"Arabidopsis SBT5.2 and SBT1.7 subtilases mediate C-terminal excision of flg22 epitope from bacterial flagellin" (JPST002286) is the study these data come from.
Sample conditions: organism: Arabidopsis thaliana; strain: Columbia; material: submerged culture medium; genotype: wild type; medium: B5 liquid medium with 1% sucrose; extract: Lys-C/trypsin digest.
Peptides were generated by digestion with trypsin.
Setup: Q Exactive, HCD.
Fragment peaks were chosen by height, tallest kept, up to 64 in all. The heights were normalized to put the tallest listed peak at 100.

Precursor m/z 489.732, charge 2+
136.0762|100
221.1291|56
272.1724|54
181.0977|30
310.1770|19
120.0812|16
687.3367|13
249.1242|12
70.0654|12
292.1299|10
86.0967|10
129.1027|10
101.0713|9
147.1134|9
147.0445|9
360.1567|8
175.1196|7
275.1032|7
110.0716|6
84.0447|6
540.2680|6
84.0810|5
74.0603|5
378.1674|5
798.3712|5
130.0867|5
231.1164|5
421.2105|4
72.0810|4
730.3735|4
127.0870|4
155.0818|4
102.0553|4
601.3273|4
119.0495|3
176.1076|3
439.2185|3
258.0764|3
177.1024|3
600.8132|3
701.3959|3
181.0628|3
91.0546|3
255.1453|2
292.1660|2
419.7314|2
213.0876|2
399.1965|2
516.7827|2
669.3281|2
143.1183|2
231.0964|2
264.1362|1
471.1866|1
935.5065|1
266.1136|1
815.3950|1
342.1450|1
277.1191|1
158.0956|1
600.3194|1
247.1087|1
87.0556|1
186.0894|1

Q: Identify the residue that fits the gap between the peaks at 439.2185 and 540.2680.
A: It works out to 101.0495, which fits threonine (T) (residue mass 101.0477).

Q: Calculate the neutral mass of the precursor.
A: Taking the proton mass 1.00728 off the m/z and then multiplying by 2 gives 977.449 Da.

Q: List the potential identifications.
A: YQFTEYK
P(correct): 99%

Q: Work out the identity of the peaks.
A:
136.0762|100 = Imm-Y
221.1291|56 = ?
272.1724|54 = ?
181.0977|30 = ?
310.1770|19 = y2
120.0812|16 = Imm-F
687.3367|13 = y5
249.1242|12 = ?
70.0654|12 = ?
292.1299|10 = b2
86.0967|10 = ?
129.1027|10 = y1-H2O
101.0713|9 = Imm-Q
147.1134|9 = y1
147.0445|9 = ?
360.1567|8 = internal-FTE-H2O
175.1196|7 = ?
275.1032|7 = b2-NH3
110.0716|6 = ?
84.0447|6 = Imm-E-H2O
540.2680|6 = y4
84.0810|5 = Imm-K-NH3
74.0603|5 = Imm-T
378.1674|5 = internal-FTE
798.3712|5 = y6-NH3
130.0867|5 = y1-NH3
231.1164|5 = ?
421.2105|4 = y3-H2O
72.0810|4 = ?
730.3735|4 = ?
127.0870|4 = ?
155.0818|4 = ?
102.0553|4 = Imm-E
601.3273|4 = ?
119.0495|3 = ?
176.1076|3 = ?
439.2185|3 = y3
258.0764|3 = ?
177.1024|3 = ?
600.8132|3 = ?
701.3959|3 = ?
181.0628|3 = ?
91.0546|3 = ?
255.1453|2 = ?
292.1660|2 = y2-H2O
419.7314|2 = ?
213.0876|2 = ?
399.1965|2 = y6-H2O 2+
516.7827|2 = ?
669.3281|2 = y5-H2O
143.1183|2 = ?
231.0964|2 = ?
264.1362|1 = a2
471.1866|1 = ?
935.5065|1 = ?
266.1136|1 = ?
815.3950|1 = y6
342.1450|1 = ?
277.1191|1 = ?
158.0956|1 = ?
600.3194|1 = ?
247.1087|1 = ?
87.0556|1 = ?
186.0894|1 = ?